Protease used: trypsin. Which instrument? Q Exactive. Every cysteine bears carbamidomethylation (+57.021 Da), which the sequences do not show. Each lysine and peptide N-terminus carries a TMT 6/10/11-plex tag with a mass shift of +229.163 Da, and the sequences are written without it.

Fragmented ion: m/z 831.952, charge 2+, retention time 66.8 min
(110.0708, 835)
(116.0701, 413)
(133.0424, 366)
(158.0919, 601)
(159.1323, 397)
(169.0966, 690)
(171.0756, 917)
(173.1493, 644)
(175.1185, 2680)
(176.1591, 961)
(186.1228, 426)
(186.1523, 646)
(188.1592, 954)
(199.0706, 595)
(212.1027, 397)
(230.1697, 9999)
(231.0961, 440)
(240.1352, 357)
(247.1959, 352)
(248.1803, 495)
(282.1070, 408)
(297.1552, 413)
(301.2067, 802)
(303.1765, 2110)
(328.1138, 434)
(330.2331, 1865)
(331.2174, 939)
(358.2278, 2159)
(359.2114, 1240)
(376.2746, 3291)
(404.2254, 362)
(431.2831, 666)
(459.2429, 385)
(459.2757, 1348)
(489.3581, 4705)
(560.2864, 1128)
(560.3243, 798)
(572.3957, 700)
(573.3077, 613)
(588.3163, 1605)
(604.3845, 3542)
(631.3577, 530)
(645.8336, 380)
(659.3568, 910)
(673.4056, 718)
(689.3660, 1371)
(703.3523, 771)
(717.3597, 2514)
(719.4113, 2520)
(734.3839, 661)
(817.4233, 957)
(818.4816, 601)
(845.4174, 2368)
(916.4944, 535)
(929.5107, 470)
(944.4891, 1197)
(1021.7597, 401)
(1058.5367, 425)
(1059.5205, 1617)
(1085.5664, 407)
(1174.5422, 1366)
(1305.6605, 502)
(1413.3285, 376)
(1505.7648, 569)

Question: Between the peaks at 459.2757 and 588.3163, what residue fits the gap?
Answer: The spacing of 129.0406 matches glutamate (E), whose residue mass is 129.0426.

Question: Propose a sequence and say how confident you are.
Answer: QTEEQVN[Deamidated]DLK [0.99]

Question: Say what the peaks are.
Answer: 230.17 = intact tag; 231.10 = internal TE; 330.23 = a1; 358.23 = b1; 376.27 = y1; 431.28 = a2; 459.28 = b2; 489.36 = y2; 560.32 = a3; 588.32 = b3; 604.38 = y3; 689.37 = a4; 717.36 = b4; 719.41 = y4; 817.42 = a5; 818.48 = y5; 845.42 = b5; 916.49 = a6; 929.51 = y6-NH3; 944.49 = b6; 1059.52 = b7; 1174.54 = b8; 1305.66 = y9

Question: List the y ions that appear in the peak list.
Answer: y1, y2, y3, y4, y5 and y9.

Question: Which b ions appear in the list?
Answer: b1, b2, b3, b4, b5, b6, b7 and b8.

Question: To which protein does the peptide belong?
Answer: Nucleoprotein TPR (TPR, P12270), residues 943 to 952.